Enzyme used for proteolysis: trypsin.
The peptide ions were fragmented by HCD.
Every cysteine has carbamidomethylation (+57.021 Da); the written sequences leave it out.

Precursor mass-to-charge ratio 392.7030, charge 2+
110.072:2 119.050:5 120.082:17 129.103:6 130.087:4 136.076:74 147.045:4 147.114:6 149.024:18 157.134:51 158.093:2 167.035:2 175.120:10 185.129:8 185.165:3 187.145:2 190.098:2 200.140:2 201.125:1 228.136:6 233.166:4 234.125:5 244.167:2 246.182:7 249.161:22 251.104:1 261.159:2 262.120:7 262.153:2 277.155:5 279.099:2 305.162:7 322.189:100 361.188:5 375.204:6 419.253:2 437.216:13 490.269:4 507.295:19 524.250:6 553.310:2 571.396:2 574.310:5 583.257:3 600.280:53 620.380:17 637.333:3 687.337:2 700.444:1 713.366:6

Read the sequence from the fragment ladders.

Precursor neutral mass is 783.391 Da (m/z 392.7030, charge state 2+).

y ions: C-terminus first, starting mass water plus a proton (19.018):
y1 175.120: +156.102 = R
y2 322.189: +147.069 = F
y3 437.216: +115.027 = D
y4 600.280: +163.064 = Y
y5 713.366: +113.086 = L/I
What is left from the last y ion to MH+: 71.03 = A

The assignment is ALYDFR, and calculation gives its mass as 783.392 Da. Caveat: nothing in these steps tells L from I.

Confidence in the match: 0.99
Labelled peaks: 120.082: imm(F), 136.076: imm(Y), 157.134: a2, 158.093: y1-NH3, 175.120: y1, 185.129: b2, 249.161: int(LY-CO), 251.104: int(YD-CO), 277.155: int(LY), 279.099: int(YD), 305.162: y2-NH3, 322.189: y2, 437.216: y3, 583.257: y4-NH3, 600.280: y4, 713.366: y5